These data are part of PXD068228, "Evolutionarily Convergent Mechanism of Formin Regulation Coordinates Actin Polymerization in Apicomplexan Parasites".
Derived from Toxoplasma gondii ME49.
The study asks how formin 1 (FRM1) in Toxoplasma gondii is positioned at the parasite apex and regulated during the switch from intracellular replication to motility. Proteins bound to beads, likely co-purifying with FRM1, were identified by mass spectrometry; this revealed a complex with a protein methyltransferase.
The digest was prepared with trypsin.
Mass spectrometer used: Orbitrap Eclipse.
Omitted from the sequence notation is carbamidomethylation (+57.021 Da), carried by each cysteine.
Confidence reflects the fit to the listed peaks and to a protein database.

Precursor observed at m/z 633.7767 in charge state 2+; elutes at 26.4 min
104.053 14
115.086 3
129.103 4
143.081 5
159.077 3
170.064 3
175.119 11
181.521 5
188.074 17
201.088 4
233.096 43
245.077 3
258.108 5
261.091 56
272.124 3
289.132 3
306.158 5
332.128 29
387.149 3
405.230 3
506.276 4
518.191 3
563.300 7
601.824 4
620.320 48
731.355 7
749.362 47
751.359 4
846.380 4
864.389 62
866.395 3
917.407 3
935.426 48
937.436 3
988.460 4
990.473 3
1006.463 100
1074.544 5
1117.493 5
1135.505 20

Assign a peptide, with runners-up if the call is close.
  MEAADEGGTVMR 0.99

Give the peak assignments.
104.05 (imm. M); 115.09 (AA-28 internal); 143.08 (AA internal); 159.08 (GT internal); 175.12 (y1); 201.09 (EA internal); 233.10 (a2); 245.08 (DE internal); 258.11 (AAD internal); 261.09 (b2); 272.12 (EAA internal); 289.13 (y2-17); 306.16 (y2); 332.13 (b3); 387.15 (EAAD internal); 405.23 (y3); 506.28 (y4); 518.19 (b5); 563.30 (y5); 620.32 (y6); 731.36 (y7-18); 749.36 (y7); 846.38 (y8-18); 864.39 (y8); 917.41 (y9-18); 935.43 (y9); 988.46 (y10-18); 1006.46 (y10); 1117.49 (y11-18); 1135.51 (y11)